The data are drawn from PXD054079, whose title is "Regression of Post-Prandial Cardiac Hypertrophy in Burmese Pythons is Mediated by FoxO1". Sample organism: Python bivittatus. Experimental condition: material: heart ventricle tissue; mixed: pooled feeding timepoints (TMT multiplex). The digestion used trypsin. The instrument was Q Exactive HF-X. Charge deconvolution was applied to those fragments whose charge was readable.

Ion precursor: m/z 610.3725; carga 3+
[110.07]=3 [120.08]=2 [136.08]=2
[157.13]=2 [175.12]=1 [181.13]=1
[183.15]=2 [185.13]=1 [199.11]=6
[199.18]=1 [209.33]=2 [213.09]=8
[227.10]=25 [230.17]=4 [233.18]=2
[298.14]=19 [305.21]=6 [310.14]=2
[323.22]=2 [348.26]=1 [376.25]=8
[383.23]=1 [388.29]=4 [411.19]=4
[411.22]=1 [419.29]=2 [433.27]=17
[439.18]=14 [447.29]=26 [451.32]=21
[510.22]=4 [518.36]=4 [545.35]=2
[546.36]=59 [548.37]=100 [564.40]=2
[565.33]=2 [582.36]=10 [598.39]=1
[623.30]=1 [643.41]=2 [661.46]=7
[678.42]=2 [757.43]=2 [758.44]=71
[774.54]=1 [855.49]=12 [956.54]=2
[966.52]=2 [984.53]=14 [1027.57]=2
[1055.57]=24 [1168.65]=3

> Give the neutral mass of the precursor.
From (m/z − 1.00728) × 3 we get 1828.096 Da.

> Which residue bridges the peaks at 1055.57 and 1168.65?
The residue mass of leucine or isoleucine (L/I) is 113.08, which matches the gap of 113.08.

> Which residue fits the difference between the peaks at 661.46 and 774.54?
Gap 113.08: leucine or isoleucine (L/I), residue mass 113.08.

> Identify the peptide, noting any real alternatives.
[TMTpro]-QIPDPEAILPK[TMTpro] 0.99

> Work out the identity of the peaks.
  157.13 internal-AI-28
  185.13 internal-AI
  199.11 internal-PE-28
  213.09 internal-PD
  227.10 internal-PE
  298.14 internal-PEA
  305.21 whole tag
  310.14 internal-PDP
  411.22 internal-PEAI
  433.27 b1
  439.18 internal-PDPE
  451.32 y1
  510.22 internal-PDPEA
  518.36 a2
  546.36 b2
  548.37 y2
  623.30 internal-PDPEAI
  643.41 b3
  661.46 y3
  758.44 b4
  774.54 y4
  855.49 b5
  956.54 a6
  966.52 b6-18
  984.53 b6
  1027.57 a7
  1055.57 b7
  1168.65 b8